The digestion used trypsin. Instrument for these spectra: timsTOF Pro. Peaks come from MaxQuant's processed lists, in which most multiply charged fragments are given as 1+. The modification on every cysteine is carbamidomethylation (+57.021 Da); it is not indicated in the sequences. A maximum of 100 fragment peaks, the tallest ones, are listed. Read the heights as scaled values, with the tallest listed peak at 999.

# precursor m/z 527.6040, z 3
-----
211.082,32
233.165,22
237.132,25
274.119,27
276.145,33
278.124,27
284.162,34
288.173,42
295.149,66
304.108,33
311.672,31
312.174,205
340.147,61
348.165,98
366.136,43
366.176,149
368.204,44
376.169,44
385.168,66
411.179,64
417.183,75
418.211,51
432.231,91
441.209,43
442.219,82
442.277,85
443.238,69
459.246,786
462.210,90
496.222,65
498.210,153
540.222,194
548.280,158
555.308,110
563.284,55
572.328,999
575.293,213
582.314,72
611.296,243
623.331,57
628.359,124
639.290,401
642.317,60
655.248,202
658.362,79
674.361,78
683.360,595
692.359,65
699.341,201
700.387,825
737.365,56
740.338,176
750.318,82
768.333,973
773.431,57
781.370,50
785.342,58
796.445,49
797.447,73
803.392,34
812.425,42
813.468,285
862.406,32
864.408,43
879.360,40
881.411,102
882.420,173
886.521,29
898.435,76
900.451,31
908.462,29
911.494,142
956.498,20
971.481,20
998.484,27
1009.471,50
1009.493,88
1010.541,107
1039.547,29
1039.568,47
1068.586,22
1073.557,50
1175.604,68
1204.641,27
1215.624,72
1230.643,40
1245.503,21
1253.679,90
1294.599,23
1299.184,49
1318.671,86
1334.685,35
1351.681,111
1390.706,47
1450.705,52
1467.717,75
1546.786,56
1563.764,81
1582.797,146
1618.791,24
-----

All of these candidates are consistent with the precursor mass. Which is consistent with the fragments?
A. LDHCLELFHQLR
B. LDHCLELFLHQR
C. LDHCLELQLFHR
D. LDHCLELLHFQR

LDHCLELQLFHR, labeled C. b and y ions with a match: 9 for A, 9 for B, 13 for C and 9 for D.

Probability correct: 99%
Annotated peaks: 274.119 internal-CL | 295.149 y2-NH3 | 312.174 y2 | 348.165 b3-H2O | 366.176 b3 | 411.179 internal-HCL | 441.209 b7^2 | 442.219 y3-NH3 | 459.246 y3 | 540.222 internal-HCLE | 555.308 y4-NH3 | 572.328 y4 | 611.296 a5 | 639.290 b5 | 683.360 y5-NH3 | 700.387 y5 | 740.338 a6 | 750.318 b6-H2O | 768.333 b6 | 796.445 y6-NH3 | 813.468 y6 | 881.411 b7 | 1009.471 b8 | 1215.624 y9 | 1334.685 y10-H2O | 1467.717 y11